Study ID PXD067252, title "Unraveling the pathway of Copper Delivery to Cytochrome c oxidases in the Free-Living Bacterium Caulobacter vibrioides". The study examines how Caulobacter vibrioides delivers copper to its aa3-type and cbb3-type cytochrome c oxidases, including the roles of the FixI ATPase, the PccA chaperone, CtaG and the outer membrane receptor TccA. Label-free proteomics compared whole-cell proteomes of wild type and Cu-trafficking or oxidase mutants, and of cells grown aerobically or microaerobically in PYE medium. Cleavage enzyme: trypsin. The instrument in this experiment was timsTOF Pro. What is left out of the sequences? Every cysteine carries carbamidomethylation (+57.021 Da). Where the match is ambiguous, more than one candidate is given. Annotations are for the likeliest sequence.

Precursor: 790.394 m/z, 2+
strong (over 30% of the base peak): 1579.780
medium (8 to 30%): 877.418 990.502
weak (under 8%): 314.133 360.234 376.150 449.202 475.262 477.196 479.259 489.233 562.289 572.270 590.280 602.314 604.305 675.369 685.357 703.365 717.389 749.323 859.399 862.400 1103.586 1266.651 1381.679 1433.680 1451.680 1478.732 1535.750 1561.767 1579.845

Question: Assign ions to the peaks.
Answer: y3 at 360.23, y4 at 475.26, y5 at 604.31, y6 at 717.39, y7 at 877.42, y8 at 990.50, y9 at 1103.59, y10 at 1266.65, y11 at 1381.68, y12 at 1478.73, b3 at 314.13, b4 at 477.20, b5 at 590.28, b6 at 703.37, b12 at 1433.68, y7-H2O at 859.40, b5-H2O at 572.27, b6-H2O at 685.36, a4 at 449.20, a5 at 562.29, a6 at 675.37, precursor at 1579.78, internal PDY at 376.15, internal PDYL at 489.23, internal PDYLI at 602.31

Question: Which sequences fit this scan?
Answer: TPDYLICLEDGRK (prob. 99%)

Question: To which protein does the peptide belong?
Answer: ROS/MUCR transcriptional regulator MucR2 (mucR2, A0A0H3C684), residues 66 to 78.